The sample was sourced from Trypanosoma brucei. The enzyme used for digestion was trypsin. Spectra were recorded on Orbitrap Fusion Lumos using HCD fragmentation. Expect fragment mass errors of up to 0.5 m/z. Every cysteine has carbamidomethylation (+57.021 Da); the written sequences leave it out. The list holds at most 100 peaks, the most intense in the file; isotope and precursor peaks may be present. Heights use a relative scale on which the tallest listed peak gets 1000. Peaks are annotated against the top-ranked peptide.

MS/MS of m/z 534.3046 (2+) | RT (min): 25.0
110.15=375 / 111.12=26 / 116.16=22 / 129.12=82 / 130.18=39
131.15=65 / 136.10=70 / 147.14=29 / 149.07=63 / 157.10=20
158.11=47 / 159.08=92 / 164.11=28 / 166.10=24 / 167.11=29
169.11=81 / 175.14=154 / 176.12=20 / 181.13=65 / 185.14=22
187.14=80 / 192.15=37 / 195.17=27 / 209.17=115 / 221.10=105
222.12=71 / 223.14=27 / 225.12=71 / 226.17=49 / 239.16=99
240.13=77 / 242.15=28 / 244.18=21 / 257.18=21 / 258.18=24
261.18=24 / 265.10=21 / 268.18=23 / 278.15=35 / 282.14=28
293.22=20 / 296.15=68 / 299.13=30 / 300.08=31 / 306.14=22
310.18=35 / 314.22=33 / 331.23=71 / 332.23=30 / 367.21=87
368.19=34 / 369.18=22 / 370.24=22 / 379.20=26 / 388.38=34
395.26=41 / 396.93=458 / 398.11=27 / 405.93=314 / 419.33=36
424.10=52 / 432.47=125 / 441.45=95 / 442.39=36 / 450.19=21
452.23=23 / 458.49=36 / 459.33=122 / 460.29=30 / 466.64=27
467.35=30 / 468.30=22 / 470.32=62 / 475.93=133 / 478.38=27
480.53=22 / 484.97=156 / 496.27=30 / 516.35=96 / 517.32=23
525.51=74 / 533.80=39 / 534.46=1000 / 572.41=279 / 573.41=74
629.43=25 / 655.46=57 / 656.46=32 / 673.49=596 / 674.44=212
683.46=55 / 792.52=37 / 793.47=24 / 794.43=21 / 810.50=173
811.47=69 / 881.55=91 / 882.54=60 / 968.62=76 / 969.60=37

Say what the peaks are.
175.14: y1
331.23: y3
459.33: y4
572.41: y5
673.49: y6
810.50: y7
405.93: y7^2+
881.55: y8
968.62: y9
484.97: y9^2+
187.14: b2
258.18: b3
395.26: b4
496.27: b5
158.11: y1-NH3
257.18: y2-NH3
314.22: y3-NH3
655.46: y6-H2O
792.52: y7-H2O
396.93: y7-H2O^2+
169.11: b2-H2O
478.38: b5-H2O
159.08: a2
367.21: a4
525.51: parent-H2O^2+
110.15: Imm-H
460.29: y4 M+1
573.41: y5 M+1
674.44: y6 M+1
811.47: y7 M+1
882.54: y8 M+1
969.60: y9 M+1

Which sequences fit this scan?
VSAHTLQGVR
Assignment confidence: 0.99
Lower-ranked matches: none in contention

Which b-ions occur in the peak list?
b2, b3, b4 and b5.